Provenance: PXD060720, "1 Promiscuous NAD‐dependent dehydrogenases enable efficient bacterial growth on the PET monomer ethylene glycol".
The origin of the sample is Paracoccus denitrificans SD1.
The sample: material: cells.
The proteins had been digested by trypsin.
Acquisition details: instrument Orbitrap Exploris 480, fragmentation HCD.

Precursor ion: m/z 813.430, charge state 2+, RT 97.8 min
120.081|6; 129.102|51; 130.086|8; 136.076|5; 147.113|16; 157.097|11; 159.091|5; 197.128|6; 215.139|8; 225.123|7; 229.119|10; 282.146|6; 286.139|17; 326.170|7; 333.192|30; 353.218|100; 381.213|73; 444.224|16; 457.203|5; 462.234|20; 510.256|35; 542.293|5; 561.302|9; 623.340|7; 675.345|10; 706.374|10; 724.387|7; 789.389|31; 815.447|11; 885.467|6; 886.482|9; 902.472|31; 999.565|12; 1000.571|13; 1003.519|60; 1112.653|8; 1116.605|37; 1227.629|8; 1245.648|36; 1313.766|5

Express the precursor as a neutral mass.
Mass (neutral) 1624.845 Da, computed as (m/z − 1.00728) × 2.

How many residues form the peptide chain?
Number of residues: 14.

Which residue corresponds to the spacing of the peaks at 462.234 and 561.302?
With a residue mass of 99.068, valine (V) matches the gap of 99.068.

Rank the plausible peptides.
(pyro)-QIGVELTLNNVEWK - near certain

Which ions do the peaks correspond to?
353.218 a4
381.213 b4
1003.519 y8
129.102 y1-H2O
1116.605 y9
1245.648 y10
510.256 b5
789.389 y6
902.472 y7
333.192 y2
462.234 y3
286.139 internal GVE
147.113 y1
444.224 y3-H2O
157.097 internal GV
229.119 internal VE
706.374 b7-H2O
675.345 y5
561.302 y4
1227.629 y10-H2O
130.086 y1-NH3
215.139 internal LT
225.123 b2
724.387 b7
623.340 b6
197.128 a2
282.146 b3
159.091 imm. W
457.203 internal NNVE

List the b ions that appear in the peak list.
b2, b3, b4, b5, b6 and b7.

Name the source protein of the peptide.
Extracellular solute-binding protein, family 5 (Pden_1328, A1B1N9), residues 406 to 419 (shared; other genes: 1).